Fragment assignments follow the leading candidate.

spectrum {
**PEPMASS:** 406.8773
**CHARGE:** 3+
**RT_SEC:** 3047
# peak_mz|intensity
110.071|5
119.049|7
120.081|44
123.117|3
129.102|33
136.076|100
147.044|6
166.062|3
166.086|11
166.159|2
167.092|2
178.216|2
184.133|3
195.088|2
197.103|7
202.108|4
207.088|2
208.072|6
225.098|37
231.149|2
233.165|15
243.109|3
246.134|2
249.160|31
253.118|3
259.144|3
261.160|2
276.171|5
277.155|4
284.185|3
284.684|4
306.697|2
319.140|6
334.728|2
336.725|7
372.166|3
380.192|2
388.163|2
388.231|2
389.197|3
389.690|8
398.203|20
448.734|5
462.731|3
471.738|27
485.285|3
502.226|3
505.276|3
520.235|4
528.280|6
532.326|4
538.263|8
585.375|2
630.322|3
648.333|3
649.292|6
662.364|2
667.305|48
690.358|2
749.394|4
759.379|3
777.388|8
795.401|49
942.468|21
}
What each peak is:
120.08	immonium F
136.08	immonium Y
166.09	y1
233.17	int(IF-CO)
249.16	a2
253.12	y2
259.14	b2-H2O
261.16	int(IF)
276.17	int(FK)
277.16	b2
389.20	y6-H2O²⁺
389.69	y6-NH3²⁺
398.20	y6²⁺
462.73	y7-H2O²⁺
471.74	y7²⁺
502.23	int(ERES)
528.28	y8²⁺
538.26	y4
649.29	y5-H2O
667.31	y5
777.39	y6-H2O
795.40	y6
942.47	y7
Candidate peptides: {"YIFKERESF": 0.99}
Modifications: none | Formula: C58H83N13O16 | Backbone bonds with an ion: 7 of 8 | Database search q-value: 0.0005 | From protein: Activating signal cointegrator 1 complex subunit 1 (ASCC1, Q8N9N2) | Residues: 332-340 | Neutral mass: 1217.610 Da | Order not shown by the fragments: R6-E7

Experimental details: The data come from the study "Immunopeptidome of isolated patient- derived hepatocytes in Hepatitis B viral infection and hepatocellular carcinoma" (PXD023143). Species of origin: Homo sapiens. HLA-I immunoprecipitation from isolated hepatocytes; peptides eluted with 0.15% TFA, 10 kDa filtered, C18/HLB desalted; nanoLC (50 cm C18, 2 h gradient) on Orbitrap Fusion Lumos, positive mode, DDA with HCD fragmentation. Recorded for this sample: extract: HLA-I bound peptides (immunoprecipitation). Protease: none. The peptide ions were fragmented by HCD; the mass spectrometer was Orbitrap Fusion Lumos.